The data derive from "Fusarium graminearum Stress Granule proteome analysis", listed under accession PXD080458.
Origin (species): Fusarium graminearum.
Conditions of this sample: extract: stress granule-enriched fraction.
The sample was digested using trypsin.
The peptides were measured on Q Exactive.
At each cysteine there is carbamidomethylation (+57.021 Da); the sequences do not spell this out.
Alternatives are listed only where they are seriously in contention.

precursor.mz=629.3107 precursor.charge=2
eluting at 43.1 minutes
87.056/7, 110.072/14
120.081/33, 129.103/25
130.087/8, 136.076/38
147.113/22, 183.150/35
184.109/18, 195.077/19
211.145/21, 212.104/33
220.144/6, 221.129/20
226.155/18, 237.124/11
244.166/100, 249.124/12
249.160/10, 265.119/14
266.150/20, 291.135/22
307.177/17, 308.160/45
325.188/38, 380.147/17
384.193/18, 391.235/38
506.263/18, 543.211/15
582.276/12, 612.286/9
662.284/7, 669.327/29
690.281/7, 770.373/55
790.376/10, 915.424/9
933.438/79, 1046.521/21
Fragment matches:
mz,ion
147.113,y1 +K
244.166,y2 +P
391.235,y3 +F
506.263,y4 +D
669.327,y5 +Y
770.373,y6 +T
933.438,y7 +Y
1046.521,y8 +L
212.104,b2 +NP
325.188,b3 +L
129.103,y1-H2O
130.087,y1-NH3
226.155,y2-H2O
915.424,y7-H2O
195.077,b2-NH3
307.177,b3-H2O
308.160,b3-NH3
87.056,a1
184.109,a2
183.150,int. PL-CO
211.145,int. PL
237.124,int. YT-CO
265.119,int. YT
380.147,int. TYD
543.211,int. YTYD
120.081,imm. F
136.076,imm. Y
Rank 1: NPLYTYDFPK 99%
Error: -0.7 ppm
Share of listed intensity explained: 82%
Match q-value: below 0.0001
Organism: Gibberella zeae